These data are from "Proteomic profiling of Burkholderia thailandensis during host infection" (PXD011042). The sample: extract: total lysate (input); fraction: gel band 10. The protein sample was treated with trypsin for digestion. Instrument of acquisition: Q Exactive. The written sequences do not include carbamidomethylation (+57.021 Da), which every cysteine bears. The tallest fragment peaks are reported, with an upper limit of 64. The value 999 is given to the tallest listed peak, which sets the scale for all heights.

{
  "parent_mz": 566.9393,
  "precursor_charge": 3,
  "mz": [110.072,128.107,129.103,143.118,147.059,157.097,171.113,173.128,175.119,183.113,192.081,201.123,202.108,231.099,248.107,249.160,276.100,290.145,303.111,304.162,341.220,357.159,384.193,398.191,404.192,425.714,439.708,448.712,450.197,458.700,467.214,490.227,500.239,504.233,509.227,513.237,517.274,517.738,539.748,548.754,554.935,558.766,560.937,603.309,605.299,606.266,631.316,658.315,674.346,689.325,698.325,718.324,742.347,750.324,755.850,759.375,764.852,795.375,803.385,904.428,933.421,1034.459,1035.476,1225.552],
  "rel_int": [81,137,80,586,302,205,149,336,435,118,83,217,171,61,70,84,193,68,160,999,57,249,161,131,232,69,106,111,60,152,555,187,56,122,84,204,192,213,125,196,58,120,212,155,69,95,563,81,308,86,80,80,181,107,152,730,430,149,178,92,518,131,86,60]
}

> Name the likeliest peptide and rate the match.
AVSERDHTEALADER, probability 0.99

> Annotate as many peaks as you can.
y2	304.162
a2	143.118
y1	175.119
y13^2+	764.852
y6	674.346
precursor-H2O^3+	560.937
b9^2+	513.237
b10^2+	548.754
y4	490.227
y7	803.385
y5	603.309
y13-H2O^2+	755.850
b2	171.113
b7	795.375
b7^2+	398.191
b10-H2O^2+	539.748
b9-H2O^2+	504.233
b8^2+	448.712
b8-H2O^2+	439.708
y8	904.428
b13-H2O^2+	689.325
immonium H	110.072
b6	658.315
b13^2+	698.325
b11^2+	605.299
int TE	231.099

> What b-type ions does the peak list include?
b2, b6, b7, b8, b9, b10, b11 and b13.

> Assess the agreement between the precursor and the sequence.
The theoretical value, m/z 566.9396, yields a relative error of -0.5 ppm.

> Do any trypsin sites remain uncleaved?
1 left uncut: after R5.